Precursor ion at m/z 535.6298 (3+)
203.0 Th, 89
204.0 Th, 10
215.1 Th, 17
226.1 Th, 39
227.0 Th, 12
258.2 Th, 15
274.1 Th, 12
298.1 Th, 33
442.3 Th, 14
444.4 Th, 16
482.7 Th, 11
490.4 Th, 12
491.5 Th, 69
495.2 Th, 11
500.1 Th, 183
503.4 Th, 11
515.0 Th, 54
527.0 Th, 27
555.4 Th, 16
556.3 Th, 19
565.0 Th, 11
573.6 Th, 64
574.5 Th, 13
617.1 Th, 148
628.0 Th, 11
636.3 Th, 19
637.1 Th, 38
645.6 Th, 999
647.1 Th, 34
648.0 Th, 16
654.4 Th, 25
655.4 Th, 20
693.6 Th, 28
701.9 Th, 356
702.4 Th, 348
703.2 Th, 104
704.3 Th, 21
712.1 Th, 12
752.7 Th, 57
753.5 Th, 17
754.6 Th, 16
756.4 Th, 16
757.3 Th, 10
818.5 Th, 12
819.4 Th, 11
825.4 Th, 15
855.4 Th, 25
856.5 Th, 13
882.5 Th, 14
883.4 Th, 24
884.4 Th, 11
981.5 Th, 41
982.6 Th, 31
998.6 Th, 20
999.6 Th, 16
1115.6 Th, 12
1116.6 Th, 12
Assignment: TTIGSFPQTVELRR (99%)
Molecular formula: C70H117N21O22
Calculated monoisotopic mass: 1603.8682 Da
Precursor mass error: -0.4 ppm
Intensity explained: 59%
Bonds covered: 5 of 13
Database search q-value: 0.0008
Measured neutral mass: 1603.868 Da
Peptide ends: one end was not made by the enzyme
Fragment assignments:
y8^2	500.1
y10^2	617.1
y11^2	645.6
y12^2	701.9
y13^2	752.7
b2	203.0
y5-H2O	654.4
y8-NH3	981.5
b3-H2O	298.1
y8-NH3+i	982.6

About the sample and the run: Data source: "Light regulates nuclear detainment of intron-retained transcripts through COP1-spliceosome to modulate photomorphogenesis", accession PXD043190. The origin of the sample is Arabidopsis thaliana. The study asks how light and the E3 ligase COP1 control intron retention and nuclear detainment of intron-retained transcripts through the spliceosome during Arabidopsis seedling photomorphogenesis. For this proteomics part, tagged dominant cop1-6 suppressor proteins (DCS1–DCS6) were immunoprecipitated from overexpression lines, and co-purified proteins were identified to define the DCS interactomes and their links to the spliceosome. The digest was prepared with trypsin. Acquisition: HCD on Orbitrap Fusion. The fragment scans are low resolution (about ±0.5 m/z).